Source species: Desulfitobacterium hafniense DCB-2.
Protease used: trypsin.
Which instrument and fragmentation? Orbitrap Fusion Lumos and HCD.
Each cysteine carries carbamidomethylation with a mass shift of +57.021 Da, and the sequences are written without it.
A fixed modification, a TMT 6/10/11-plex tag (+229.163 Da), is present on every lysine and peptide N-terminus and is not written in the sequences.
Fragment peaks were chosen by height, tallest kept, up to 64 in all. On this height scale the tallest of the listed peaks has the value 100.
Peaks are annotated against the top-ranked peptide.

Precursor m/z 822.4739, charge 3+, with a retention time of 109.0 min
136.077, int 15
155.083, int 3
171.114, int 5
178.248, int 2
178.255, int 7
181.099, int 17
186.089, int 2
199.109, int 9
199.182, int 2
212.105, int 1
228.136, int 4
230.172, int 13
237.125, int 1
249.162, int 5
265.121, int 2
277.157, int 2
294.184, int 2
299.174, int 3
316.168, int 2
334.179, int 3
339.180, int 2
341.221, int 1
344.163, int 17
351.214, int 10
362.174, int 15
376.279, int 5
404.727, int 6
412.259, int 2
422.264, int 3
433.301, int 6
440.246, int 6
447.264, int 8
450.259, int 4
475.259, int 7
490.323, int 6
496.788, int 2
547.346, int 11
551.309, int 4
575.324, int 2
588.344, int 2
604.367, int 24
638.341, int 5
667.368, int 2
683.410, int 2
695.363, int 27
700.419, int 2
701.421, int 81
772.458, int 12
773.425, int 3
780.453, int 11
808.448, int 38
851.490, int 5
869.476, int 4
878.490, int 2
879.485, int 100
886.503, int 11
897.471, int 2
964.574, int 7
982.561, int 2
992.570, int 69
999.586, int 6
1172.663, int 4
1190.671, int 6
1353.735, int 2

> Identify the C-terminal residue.
Residue: lysine (K).

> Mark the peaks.
136.077 immonium Y | 155.083 PG internal | 171.114 GL internal | 181.099 PT-H2O internal | 186.089 NA internal | 199.109 PT internal | 212.105 PGG internal | 228.136 IN internal | 230.172 intact tag | 237.125 YT-CO internal | 249.162 YI-CO internal | 265.121 YT internal | 277.157 YI internal | 299.174 INA internal | 341.221 IIN internal | 344.163 PTY-H2O internal | 351.214 y6++ | 362.174 PTY internal | 376.279 y1 | 412.259 IINA internal | 422.264 a2 | 433.301 y2 | 450.259 b2 | 475.259 IPTY internal | 490.323 y3 | 547.346 y4 | 551.309 b3 | 588.344 PTYII internal | 604.367 y5 | 638.341 b4 | 667.368 a5 | 695.363 b5 | 701.421 y6 | 772.458 y7 | 780.453 a6 | 808.448 b6 | 851.490 a7 | 869.476 y8-NH3 | 879.485 b7 | 886.503 y8 | 964.574 a8 | 982.561 y9-NH3 | 992.570 b8 | 999.586 y9 | 1172.663 b10-H2O | 1190.671 b10 | 1353.735 b11

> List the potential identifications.
GYTSGLAIPTYIINAPGGGGK
ID confidence: almost certain

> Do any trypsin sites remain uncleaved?
Zero.